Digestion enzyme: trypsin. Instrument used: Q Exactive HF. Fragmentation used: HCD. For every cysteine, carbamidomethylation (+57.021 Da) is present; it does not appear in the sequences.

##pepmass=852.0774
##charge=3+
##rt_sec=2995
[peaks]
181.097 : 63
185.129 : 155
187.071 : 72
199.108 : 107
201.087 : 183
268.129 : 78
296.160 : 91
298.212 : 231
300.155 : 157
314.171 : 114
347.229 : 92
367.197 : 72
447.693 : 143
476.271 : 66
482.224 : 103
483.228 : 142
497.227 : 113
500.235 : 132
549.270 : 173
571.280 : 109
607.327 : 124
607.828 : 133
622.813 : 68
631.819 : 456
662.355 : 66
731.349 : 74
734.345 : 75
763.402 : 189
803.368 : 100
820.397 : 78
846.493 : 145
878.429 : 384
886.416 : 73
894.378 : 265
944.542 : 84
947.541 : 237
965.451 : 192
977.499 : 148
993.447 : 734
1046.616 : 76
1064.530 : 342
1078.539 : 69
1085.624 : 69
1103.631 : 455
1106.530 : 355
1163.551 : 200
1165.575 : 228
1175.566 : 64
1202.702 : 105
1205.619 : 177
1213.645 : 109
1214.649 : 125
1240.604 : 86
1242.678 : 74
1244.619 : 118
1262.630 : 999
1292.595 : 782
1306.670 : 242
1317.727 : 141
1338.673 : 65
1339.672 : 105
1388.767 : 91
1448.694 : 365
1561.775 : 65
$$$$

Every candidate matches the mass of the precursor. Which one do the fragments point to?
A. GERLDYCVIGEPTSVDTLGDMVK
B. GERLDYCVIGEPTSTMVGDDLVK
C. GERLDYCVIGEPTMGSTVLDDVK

A
b and y ions matched to peaks: 21 for A, 17 for B and 16 for C.

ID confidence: high, 99%
Fragment annotation: 181.097 int PT-H2O, 187.071 b2, 199.108 int PT, 300.155 int IGE, 447.693 b7++, 497.227 b8++, 500.235 int PTSVD, 549.270 y5, 571.280 b5, 622.813 y12-H2O++, 631.819 y12++, 662.355 y6, 734.345 b6, 763.402 y7, 878.429 y8, 894.378 b7, 965.451 a8, 977.499 y9, 993.447 b8, 1064.530 y10, 1078.539 a9, 1106.530 b9, 1163.551 b10, 1165.575 y11, 1175.566 y21-H2O++, 1244.619 y12-H2O, 1262.630 y12, 1292.595 b11, 1448.694 y14, 1561.775 y15
Likely interfering peptide: IALVTGGM[Oxidation]GGLGEAISIK [z=2] - 185.129 b2, 298.212 b3, 347.229 y3, 944.542 y10, 1205.619 y13, 1306.670 y14